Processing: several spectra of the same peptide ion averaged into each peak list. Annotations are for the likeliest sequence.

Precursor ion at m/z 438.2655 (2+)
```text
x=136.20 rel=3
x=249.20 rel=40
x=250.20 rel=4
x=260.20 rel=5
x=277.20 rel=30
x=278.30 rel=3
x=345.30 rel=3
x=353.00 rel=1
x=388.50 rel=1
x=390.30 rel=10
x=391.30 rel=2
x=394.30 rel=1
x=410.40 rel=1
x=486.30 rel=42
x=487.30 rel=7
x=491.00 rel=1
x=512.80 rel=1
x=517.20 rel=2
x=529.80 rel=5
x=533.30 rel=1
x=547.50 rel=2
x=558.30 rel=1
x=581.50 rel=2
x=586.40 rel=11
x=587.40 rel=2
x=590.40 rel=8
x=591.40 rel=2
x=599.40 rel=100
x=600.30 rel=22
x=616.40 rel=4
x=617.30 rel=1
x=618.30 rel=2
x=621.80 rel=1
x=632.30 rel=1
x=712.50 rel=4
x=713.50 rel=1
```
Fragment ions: [(249.20, "a2"), (260.20, "y2"), (277.20, "b2"), (390.30, "b3"), (391.30, "b3 13C"), (486.30, "y4"), (487.30, "b4"), (581.50, "y5-H2O"), (599.40, "y5"), (600.30, "y5 13C"), (616.40, "b5"), (617.30, "b5 13C"), (712.50, "y6"), (713.50, "y6 13C")]
Peptide: YIIPELK - firm, 99%
Molecular formula: C43H70N8O11; Cleavages seen: 5 of 6; From protein: DNA mismatch repair protein MutS (mutS, P23909); Location: 501-507; Order not fixed by the main ion series: L6-K7

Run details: Species sampled: Escherichia coli. Fragmentation | CID. Fragment masses are of low resolution, good to about 0.5 m/z.